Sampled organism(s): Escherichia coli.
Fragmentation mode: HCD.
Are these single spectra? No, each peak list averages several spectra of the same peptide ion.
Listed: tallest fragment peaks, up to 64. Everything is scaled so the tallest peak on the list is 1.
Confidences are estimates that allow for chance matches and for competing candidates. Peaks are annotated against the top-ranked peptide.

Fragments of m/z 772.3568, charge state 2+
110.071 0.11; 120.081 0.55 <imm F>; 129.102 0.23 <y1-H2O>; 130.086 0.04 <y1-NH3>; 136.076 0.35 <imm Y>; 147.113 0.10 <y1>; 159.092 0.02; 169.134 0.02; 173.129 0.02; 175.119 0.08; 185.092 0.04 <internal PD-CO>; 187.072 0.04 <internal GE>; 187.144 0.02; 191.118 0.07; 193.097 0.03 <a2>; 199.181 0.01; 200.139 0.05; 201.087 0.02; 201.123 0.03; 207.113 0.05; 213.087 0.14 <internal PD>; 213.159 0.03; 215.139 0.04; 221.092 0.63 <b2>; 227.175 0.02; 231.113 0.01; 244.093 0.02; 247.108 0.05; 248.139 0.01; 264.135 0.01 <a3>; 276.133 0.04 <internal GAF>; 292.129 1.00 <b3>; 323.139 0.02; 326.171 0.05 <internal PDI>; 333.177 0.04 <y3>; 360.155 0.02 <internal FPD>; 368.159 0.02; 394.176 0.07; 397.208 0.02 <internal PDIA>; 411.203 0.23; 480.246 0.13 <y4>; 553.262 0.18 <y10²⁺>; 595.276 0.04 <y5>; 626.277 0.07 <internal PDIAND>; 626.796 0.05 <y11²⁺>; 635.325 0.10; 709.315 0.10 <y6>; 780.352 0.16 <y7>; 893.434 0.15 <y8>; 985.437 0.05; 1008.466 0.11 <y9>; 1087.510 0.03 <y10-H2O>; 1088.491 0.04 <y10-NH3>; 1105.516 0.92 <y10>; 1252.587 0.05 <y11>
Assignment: YGAFPDIANDFGEK
Est. probability: 99%
Formula: C71H98N16O23; Backbone bonds with an ion: 11 of 13; From protein: Hydrogenase-1 large chain (hyaB, P0ACD8); Location: 304-317; Residues whose order the peaks leave open: Y1-G2, G12-E13